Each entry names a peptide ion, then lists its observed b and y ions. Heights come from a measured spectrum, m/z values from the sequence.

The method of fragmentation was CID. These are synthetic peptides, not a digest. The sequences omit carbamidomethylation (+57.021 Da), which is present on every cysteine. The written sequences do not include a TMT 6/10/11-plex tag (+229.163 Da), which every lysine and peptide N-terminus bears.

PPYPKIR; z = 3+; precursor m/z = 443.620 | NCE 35
175.119;21.0 (y1)
288.203;2.0 (y2)
327.223;6.0 (b1)
371.760;6.0 (y4(2+))
424.276;2.0 (b2)
453.292;1.0 (y5(2+))
501.819;22.0 (y6(2+))
521.328;71.0 (b5(2+))
577.871;99.0 (b6(2+))
587.339;100.0 (b3)
742.514;6.0 (y4)
905.577;1.0 (y5)
1002.630;8.0 (y6)

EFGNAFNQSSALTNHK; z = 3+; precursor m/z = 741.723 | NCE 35
257.171;13.1 (y2(2+))
314.192;6.6 (y3(2+))
359.213;19.7 (b1)
364.716;19.7 (y4(2+))
376.276;85.2 (y1)
421.258;21.3 (y5(2+))
456.777;19.7 (y6(2+))
500.293;13.1 (y7(2+))
506.281;14.8 (b2)
513.335;78.7 (y2)
543.809;26.2 (y8(2+))
563.303;11.5 (b3)
607.838;11.5 (y9(2+))
627.378;75.4 (y3)
664.860;32.8 (y10(2+))
677.346;50.8 (b4)
728.425;100.0 (y4)
748.383;78.7 (b5)
773.912;6.6 (y12(2+))
830.934;4.9 (y13(2+))
841.509;63.9 (y5)
859.445;8.2 (y14(2+))
895.451;83.6 (b6)
912.546;36.1 (y6)
924.447;49.2 (b15(2+))
932.979;45.9 (y15(2+))
999.578;36.1 (y7)
1009.494;39.3 (b7)
1086.610;22.9 (y8)
1137.553;19.7 (b8)
1214.669;3.3 (y9)
1224.585;9.8 (b9)
1311.617;9.8 (b10)
1328.712;16.4 (y10)
1382.654;13.1 (b11)
1495.738;11.5 (b12)
1710.828;3.3 (b14)

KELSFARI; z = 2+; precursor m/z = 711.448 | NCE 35
288.203;1.1 (y2)
359.240;5.6 (y3)
418.237;1.1 (y7(2+))
458.797;10.0 (b4(2+))
506.309;10.0 (y4)
532.331;22.2 (b5(2+))
567.850;41.1 (b6(2+))
587.428;33.3 (b1)
593.341;40.0 (y5)
645.900;100.0 (b7(2+))
706.425;4.4 (y6)
716.471;21.1 (b2)
829.555;8.9 (b3)
835.467;16.7 (y7)
916.587;8.9 (b4)
1063.655;5.6 (b5)
1134.692;14.4 (b6)

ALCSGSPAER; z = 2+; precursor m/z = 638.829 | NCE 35
301.207;46.0 (b1)
304.162;3.0 (y2)
375.199;2.0 (y3)
414.291;32.0 (b2)
432.187;2.0 (y8(2+))
472.251;24.0 (y4)
488.729;1.0 (y9(2+))
559.283;16.0 (y5)
574.322;30.0 (b3)
616.305;57.0 (y6)
661.354;17.0 (b4)
703.337;36.0 (y7)
718.376;20.0 (b5)
805.408;100.0 (b6)
863.368;62.0 (y8)
902.460;2.0 (b7)
973.497;25.0 (b8)
976.452;56.0 (y9)
1102.540;86.0 (b9)